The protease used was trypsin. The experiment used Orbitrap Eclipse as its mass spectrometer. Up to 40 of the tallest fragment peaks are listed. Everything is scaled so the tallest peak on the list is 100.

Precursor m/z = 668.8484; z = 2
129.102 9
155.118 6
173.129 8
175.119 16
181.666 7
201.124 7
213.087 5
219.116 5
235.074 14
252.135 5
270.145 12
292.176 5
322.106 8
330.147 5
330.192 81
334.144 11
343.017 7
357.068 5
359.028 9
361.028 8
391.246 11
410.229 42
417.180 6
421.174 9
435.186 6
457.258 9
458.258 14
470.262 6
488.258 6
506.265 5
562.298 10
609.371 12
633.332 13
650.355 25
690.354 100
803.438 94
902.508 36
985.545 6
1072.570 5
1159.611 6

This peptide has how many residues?
13 residues in total.

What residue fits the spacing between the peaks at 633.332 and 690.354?
The gap is 57.022, which matches glycine (G), residue mass 57.021.

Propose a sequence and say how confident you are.
1. LSSM[Oxidation]VLGANSSVR (confidence 0.99)

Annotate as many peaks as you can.
690.354 is y7; 803.438 is y8; 902.508 is y9; 175.119 is y1; 235.074 is int(SM[Oxidation]); 633.332 is y6; 270.145 is b3-H2O; 334.144 is int(SM[Oxidation]V); 562.298 is y5; 421.174 is int(SSM[Oxidation]V); 322.106 is int(SSM[Oxidation]); 173.129 is a2; 201.124 is b2; 435.186 is b4; 417.180 is b4-H2O; 470.262 is b5-CH4SO; 985.545 is y10-CH4SO; 1159.611 is y12-CH4SO; 1072.570 is y11-CH4SO

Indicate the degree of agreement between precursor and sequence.
A theoretical m/z of 668.8481 puts the error at +0.4 ppm.

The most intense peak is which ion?
At m/z 690.354: y7, corresponding to the last 7 residues (GANSSVR), charge 1+.

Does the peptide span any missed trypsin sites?
No site was missed.

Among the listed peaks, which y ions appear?
y1, y5, y6, y7, y8 and y9.